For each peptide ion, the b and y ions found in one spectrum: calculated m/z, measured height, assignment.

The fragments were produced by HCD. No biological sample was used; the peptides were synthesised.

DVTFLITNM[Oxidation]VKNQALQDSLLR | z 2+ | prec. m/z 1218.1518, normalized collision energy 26
[175.1190]=32 y_1 / [288.2030]=13 y_2 / [463.2187]=25 b_4 / [488.3191]=100 y_4 / [576.3028]=54 b_5 / [603.3461]=26 y_5
[689.3868]=23 b_6 / [731.4046]=27 y_6 / [790.4345]=14 b_7 / [844.4887]=27 y_7 / [873.9620]=28 y_15²⁺ / [915.5258]=30 y_8
[930.5040]=18 y_16²⁺ / [987.0460]=29 y_17²⁺ / [1051.5128]=17 b_9 / [1060.5802]=10 y_18²⁺ / [1111.1041]=32 y_19²⁺ / [1150.5813]=19 b_10
[1157.6273]=61 y_10 / [1160.6383]=29 y_20²⁺ / [1285.7223]=48 y_11 / [1384.7906]=23 y_12 / [1392.7191]=14 b_12 / [1520.7777]=17 b_13
[1645.8690]=18 y_14 / [1746.9167]=42 y_15 / [1832.9575]=14 b_16 / [1947.9845]=27 b_17

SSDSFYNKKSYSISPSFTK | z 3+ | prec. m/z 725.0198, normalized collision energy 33
[147.1128]=69 y_1 / [175.0713]=53 b_2 / [248.1605]=37 y_2 / [290.0983]=46 b_3 / [377.1303]=24 b_4 / [395.2289]=22 y_3
[482.2609]=8 y_4 / [524.1987]=8 b_5 / [529.2511]=8 b_9²⁺ / [572.7671]=11 b_10²⁺ / [579.3137]=100 y_5 / [666.3457]=87 y_6
[686.8772]=13 y_12²⁺ / [743.8986]=14 y_13²⁺ / [779.4298]=34 y_7 / [825.4303]=41 y_14²⁺ / [866.4618]=57 y_8 / [898.9645]=17 y_15²⁺
[942.4805]=29 y_16²⁺ / [999.9940]=32 y_17²⁺ / [1029.5251]=28 y_9 / [1043.5100]=10 y_18²⁺ / [1116.5571]=40 y_10 / [1244.6521]=18 y_11

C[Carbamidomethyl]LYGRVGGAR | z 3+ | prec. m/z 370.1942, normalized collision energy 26
[175.1190]=8 y_1 / [274.1220]=3 b_2 / [303.1775]=1 y_3 / [308.1879]=1 y_6²⁺ / [336.6986]=23 y_7²⁺ / [360.1990]=4 y_4
[418.2303]=100 y_8²⁺ / [459.2674]=3 y_5 / [474.7723]=26 y_9²⁺

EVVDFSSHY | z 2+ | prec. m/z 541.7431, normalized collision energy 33
[182.0812]=4 y_1 / [229.1183]=40 b_2 / [319.1401]=58 y_2 / [320.6399]=2 y_5²⁺ / [406.1721]=24 y_3 / [427.6876]=1 y_7²⁺
[493.2041]=41 y_4 / [640.2725]=60 y_5 / [755.2995]=100 y_6 / [854.3679]=64 y_7 / [953.4363]=2 y_8

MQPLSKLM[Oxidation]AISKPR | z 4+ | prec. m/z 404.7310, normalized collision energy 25
[175.1190]=3 y_1 / [244.1530]=1 y_4²⁺ / [260.1064]=13 b_2 / [272.1717]=8 y_2 / [300.6950]=1 y_5²⁺ / [336.2136]=1 y_6²⁺
[343.1887]=1 b_6²⁺ / [382.8936]=2 y_10³⁺ / [400.2667]=2 y_3 / [409.7313]=1 y_7²⁺ / [420.5883]=2 y_11³⁺ / [452.9392]=100 y_12³⁺
[466.2733]=3 y_8²⁺ / [487.2987]=13 y_4 / [530.3208]=3 y_9²⁺ / [573.8368]=27 y_10²⁺ / [600.3828]=3 y_5 / [630.3788]=20 y_11²⁺
[671.4199]=3 y_6 / [678.9052]=1 y_12²⁺ / [818.4553]=1 y_7 / [931.5394]=1 y_8

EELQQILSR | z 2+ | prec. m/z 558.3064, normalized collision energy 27
[175.1190]=11 y_1 / [259.0925]=42 b_2 / [262.1510]=51 y_2 / [308.6925]=1 y_5²⁺ / [372.1765]=8 b_3 / [372.7218]=11 y_6²⁺
[375.2350]=75 y_3 / [429.2638]=25 y_7²⁺ / [488.3191]=58 y_4 / [493.7851]=1 y_8²⁺ / [500.2351]=4 b_4 / [616.3777]=100 y_5
[628.2937]=5 b_5 / [741.3777]=4 b_6 / [744.4363]=66 y_6 / [854.4618]=2 b_7 / [857.5203]=45 y_7 / [986.5629]=1 y_8

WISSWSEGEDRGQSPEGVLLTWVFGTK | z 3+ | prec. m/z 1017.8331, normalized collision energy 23
[147.1128]=5 y_1 / [300.1707]=63 b_2 / [305.1819]=9 y_3 / [387.2027]=19 b_3 / [452.2504]=14 y_4 / [474.2347]=4 b_4
[551.3188]=5 y_5 / [660.3140]=7 b_5 / [723.9032]=27 y_13²⁺ / [737.3981]=23 y_6 / [759.8340]=8 b_13²⁺ / [767.4192]=12 y_14²⁺
[803.3500]=11 b_14²⁺ / [838.4457]=22 y_7 / [916.3977]=6 b_16²⁺ / [938.0098]=5 y_17²⁺ / [951.5298]=21 y_8 / [994.4427]=19 b_18²⁺
[1064.6139]=20 y_9 / [1088.5553]=24 y_20²⁺ / [1196.5927]=55 y_22²⁺ / [1220.7037]=10 y_11 / [1289.6322]=22 y_23²⁺ / [1333.1483]=19 y_24²⁺
[1376.6643]=100 y_25²⁺ / [1446.7991]=10 y_13 / [1605.6929]=6 b_14

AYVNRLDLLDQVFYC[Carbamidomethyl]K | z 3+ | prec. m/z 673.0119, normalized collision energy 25
[147.1128]=9 y_1 / [235.1077]=29 b_2 / [307.1435]=22 y_2 / [309.1412]=1 y_4²⁺ / [334.1761]=4 b_3 / [358.6754]=2 y_5²⁺
[416.7192]=6 b_7²⁺ / [422.7047]=2 y_6²⁺ / [470.2068]=30 y_3 / [473.2613]=16 b_8²⁺ / [480.2182]=7 y_7²⁺ / [529.8033]=10 b_9²⁺
[536.7603]=5 y_8²⁺ / [587.3168]=19 b_10²⁺ / [604.3202]=6 b_5 / [617.2752]=93 y_4 / [651.3461]=31 b_11²⁺ / [700.8802]=18 b_12²⁺
[716.3436]=44 y_5 / [774.4145]=1 b_13²⁺ / [785.4083]=2 y_12²⁺ / [832.4312]=28 b_7 / [842.4298]=27 y_13²⁺ / [844.4022]=26 y_6
[891.9640]=100 y_14²⁺ / [945.5153]=65 b_8 / [959.4291]=62 y_7 / [973.4957]=8 y_15²⁺ / [1058.5994]=32 b_9 / [1072.5132]=10 y_8
[1173.6262]=16 b_10 / [1185.5973]=2 y_9 / [1301.6848]=11 b_11

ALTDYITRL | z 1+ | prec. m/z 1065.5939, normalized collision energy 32
[288.2030]=5 y_2 / [389.2507]=5 y_3 / [401.2031]=16 b_4 / [564.2664]=19 b_5 / [665.3981]=100 y_5 / [677.3505]=5 b_6
[778.3981]=4 b_7 / [934.4993]=20 b_8